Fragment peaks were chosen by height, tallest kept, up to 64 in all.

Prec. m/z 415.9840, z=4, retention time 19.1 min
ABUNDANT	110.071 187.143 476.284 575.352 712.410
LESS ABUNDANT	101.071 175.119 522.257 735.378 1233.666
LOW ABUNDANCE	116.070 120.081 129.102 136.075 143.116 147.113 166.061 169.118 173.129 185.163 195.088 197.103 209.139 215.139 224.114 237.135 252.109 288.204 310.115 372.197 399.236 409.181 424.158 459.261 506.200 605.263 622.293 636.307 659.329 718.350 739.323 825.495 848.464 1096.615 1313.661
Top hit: TIVNHGDVLHVSTLR (confident)
Mods: none; Matched intensity: 75%; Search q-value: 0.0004; Residues whose order the peaks leave open: T1-I2, V3-N4, G6-V8, S12-T13
Peak assignments:
110.071 immonium H
175.119 y1+
187.143 a2+
195.088 HG internal
209.139 HV-CO internal
215.139 b2+
224.114 NH-CO internal
237.135 HV internal
252.109 NH internal
288.204 y2+
310.115 HGD internal
409.181 HGDV internal
424.158 NHGD internal
459.261 y4-NH3+
476.284 y4+
575.352 y5+
712.410 y6+
825.495 y7+
1096.615 y10+
1233.666 y11+

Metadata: Protein digestion was performed with trypsin.